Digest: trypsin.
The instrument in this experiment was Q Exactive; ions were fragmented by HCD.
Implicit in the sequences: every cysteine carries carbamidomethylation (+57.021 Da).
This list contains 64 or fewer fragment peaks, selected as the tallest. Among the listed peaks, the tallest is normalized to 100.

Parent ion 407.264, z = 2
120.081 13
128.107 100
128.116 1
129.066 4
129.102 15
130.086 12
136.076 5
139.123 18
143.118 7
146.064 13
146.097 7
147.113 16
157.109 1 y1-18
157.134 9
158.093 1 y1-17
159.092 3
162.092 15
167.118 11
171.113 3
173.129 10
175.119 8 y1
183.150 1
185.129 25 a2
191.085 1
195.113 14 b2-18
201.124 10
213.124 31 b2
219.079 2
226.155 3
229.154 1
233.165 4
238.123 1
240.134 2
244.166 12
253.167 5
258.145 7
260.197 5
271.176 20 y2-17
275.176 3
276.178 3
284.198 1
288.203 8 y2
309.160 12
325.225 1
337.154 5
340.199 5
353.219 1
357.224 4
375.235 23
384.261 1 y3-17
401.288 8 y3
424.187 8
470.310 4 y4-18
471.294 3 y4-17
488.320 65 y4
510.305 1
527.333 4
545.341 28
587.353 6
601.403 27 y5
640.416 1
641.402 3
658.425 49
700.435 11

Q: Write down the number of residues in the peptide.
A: 7 residues in total.

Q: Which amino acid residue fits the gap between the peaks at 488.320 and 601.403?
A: Delta = 113.083; match: leucine or isoleucine (L/I) (residue mass 113.084).

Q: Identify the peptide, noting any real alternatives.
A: [Acetyl]-GLLSILR
How sure: firm